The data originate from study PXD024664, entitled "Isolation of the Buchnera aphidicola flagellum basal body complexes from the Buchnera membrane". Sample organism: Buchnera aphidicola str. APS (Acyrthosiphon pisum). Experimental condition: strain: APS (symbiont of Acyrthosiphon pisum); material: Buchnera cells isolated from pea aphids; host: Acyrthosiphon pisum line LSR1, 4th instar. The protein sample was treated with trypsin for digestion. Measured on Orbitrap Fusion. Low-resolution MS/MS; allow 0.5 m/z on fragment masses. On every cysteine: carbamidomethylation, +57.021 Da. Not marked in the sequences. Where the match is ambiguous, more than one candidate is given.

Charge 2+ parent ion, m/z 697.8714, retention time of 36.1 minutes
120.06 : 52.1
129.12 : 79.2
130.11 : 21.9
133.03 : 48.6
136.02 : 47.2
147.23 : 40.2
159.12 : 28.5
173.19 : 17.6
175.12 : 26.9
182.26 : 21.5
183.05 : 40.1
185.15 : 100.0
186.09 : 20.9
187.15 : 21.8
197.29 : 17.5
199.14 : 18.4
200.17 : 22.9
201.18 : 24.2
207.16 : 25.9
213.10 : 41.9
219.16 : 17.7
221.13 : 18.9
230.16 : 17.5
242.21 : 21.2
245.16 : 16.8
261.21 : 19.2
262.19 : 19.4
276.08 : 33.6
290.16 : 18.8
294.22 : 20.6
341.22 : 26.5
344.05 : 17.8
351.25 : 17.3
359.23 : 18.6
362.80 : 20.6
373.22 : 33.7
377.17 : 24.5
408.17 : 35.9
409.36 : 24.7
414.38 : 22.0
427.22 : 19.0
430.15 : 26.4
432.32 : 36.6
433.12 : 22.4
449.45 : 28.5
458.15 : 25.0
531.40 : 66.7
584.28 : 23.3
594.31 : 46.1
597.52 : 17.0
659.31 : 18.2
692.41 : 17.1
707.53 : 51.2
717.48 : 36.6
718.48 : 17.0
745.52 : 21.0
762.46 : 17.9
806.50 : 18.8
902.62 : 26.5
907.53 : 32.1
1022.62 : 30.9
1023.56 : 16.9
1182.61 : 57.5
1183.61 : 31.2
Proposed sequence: VICDTVISVNFK
How sure: 99%
Mods: only the fixed ones | Elemental formula: C62H103N15O19S | Monoisotopic mass: 1393.7275 Da | Order taken from the database: V1-I2, S8-V9
Fragment annotation:
m/z 185.15: a2
m/z 129.12: y1-18
m/z 1182.61: y10
m/z 120.06: Imm-F
m/z 707.53: y6
m/z 594.31: y5
m/z 213.10: b2
m/z 147.23: y1
m/z 408.17: y3
m/z 373.22: b3
m/z 907.53: y8
m/z 1183.61: y10 isotope
m/z 1022.62: y9
m/z 294.22: y2
m/z 806.50: y7
m/z 1023.56: y9 isotope